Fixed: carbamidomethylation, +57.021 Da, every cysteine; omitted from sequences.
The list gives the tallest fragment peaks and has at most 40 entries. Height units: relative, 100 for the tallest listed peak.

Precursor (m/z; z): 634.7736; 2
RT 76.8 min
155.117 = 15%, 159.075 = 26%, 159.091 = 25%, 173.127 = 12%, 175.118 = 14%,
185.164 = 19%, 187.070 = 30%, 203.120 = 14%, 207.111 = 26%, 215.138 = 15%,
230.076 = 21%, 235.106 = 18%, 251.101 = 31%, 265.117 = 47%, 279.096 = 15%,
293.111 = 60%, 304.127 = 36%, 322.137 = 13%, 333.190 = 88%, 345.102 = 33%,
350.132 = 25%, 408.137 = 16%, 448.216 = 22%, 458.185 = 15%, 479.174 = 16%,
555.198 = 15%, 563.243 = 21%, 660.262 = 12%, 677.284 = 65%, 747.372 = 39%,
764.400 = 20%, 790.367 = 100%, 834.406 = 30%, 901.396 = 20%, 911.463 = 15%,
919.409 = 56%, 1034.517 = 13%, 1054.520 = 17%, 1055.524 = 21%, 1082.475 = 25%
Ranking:
1. ADYEINDDWK: high
Modified residues: none
Calculated mass: 1267.5357 Da
Precursor mass error: -2.4 ppm
Intensity explained: 70%
Cleavages seen: 7 of 9
Measured neutral mass: 1267.533 Da
Interpreted peaks: [(159.075, "a2"), (159.091, "Imm-W"), (187.070, "b2"), (230.076, "int(ND)"), (251.101, "int(DY-CO)"), (265.117, "int(YE-CO)"), (279.096, "int(DY)"), (293.111, "int(YE)"), (322.137, "a3"), (333.190, "y2"), (345.102, "int(NDD)"), (350.132, "b3"), (408.137, "int(DYE)"), (448.216, "y3"), (458.185, "int(INDD)"), (479.174, "b4"), (563.243, "y4"), (660.262, "y5-NH3"), (677.284, "y5"), (790.367, "y6"), (901.396, "y7-H2O"), (919.409, "y7"), (1082.475, "y8")]

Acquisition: Enzymatic digestion was performed using trypsin. Source instrument: Q Exactive.